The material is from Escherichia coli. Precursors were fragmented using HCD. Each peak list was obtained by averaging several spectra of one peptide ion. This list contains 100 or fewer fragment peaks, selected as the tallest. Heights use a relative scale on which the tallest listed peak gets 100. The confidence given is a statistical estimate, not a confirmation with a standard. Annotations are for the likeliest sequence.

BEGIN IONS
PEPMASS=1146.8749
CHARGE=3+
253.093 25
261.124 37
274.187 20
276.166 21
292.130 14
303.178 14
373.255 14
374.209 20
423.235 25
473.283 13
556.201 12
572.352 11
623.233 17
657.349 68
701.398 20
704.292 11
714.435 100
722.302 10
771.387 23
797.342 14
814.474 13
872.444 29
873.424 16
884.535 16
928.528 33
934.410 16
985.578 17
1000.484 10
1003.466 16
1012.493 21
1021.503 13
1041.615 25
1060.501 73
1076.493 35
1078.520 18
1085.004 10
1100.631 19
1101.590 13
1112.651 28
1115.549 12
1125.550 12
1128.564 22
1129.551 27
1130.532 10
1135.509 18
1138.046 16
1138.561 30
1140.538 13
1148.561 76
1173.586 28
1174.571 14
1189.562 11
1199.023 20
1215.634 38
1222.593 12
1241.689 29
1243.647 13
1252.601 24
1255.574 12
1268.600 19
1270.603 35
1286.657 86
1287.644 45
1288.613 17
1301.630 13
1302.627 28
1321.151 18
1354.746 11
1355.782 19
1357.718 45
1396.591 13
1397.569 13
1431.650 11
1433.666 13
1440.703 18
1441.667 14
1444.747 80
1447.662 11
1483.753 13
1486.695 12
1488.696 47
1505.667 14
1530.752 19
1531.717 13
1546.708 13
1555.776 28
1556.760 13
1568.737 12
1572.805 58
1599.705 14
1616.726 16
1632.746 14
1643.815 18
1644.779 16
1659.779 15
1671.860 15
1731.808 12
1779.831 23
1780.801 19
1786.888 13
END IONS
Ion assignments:
mz,ion
261.124,b2
276.166,y2
374.209,internal-PYI
423.235,y3
657.349,y5
771.387,y6
872.444,y7
1000.484,b9
1003.466,y8
1060.501,y9
1125.550,prec-CH4SO 3+
1128.564,b10
1129.551,b10 13C
1173.586,y10
1174.571,y10 13C
1222.593,b12-CH4SO
1268.600,b12-H2O
1302.627,y11
1431.650,y12
1488.696,y13
1546.708,b14
1599.705,y14-NH3
1616.726,y14
1632.746,b29 2+
1659.779,b15
1779.831,y15
Candidate: M(ox)LAMVLHGMQGTPYIYQGEEIGMTNPHFTR (45%); MLAM(ox)VLHGMQGTPYIYQGEEIGMTNPHFTR (30%); MLAMVLHGM(ox)QGTPYIYQGEEIGMTNPHFTR (20%)
Localization is not certain.
From protein: Trehalose-6-phosphate hydrolase (treC, P28904); Position in protein: 346-375; Organism: Escherichia coli